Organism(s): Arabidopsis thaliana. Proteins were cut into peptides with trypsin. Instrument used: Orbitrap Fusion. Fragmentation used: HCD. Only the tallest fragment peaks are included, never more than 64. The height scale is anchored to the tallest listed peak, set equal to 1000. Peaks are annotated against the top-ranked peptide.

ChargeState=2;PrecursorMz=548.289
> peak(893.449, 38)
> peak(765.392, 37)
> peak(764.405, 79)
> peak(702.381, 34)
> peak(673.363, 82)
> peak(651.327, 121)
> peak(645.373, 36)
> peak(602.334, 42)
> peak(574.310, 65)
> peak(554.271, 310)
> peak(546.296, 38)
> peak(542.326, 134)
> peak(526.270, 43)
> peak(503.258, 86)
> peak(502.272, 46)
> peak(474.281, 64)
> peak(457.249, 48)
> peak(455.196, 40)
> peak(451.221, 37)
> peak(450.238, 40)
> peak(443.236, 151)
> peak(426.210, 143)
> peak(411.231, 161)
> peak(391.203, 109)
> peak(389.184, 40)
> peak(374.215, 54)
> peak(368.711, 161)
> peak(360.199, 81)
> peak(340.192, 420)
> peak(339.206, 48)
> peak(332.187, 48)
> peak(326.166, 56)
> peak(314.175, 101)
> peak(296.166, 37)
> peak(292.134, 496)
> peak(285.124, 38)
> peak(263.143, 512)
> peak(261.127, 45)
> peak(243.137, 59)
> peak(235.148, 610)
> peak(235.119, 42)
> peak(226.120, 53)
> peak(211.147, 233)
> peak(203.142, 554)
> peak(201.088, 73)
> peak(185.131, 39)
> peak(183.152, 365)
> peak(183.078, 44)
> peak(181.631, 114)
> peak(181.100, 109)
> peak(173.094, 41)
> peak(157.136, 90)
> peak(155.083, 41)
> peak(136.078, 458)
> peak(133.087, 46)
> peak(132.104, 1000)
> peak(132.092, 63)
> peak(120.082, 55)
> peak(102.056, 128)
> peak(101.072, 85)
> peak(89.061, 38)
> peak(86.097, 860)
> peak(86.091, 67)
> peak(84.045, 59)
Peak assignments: 132.104 is y1, 86.097 is imm(L/I), 235.148 is a2, 203.142 is y2, 263.143 is b2, 292.134 is int(YQ), 136.078 is imm(Y), 340.192 is int(PIE), 183.152 is int(PI-CO), 554.271 is b4, 211.147 is int(PI), 411.231 is int(PIEA), 426.210 is b3, 542.326 is y5, 102.056 is imm(E), 651.327 is b5, 391.203 is int(VYQ), 314.175 is y3-H2O, 101.072 is imm(Q), 764.405 is b6, 201.088 is int(EA), 84.045 is imm(E-H2O), 243.137 is int(IE), 226.120 is int(QP), 339.206 is int(QPI), 332.187 is y3, 502.272 is int(YQPI), 183.078 is int(EA-H2O), 526.270 is a4, 173.094 is int(EA-CO), 185.131 is y2-H2O, 893.449 is b7
Peptide matches:
  YVYQPIEAL: near certain
PTMs: none; Formula: C53H78N10O15; Calculated monoisotopic mass: 1094.5648 Da; Bonds covered: 7 of 8; Neutral mass: 1094.563 Da; Termini: one end was not made by the enzyme; Residues the ladder does not order: Y1-V2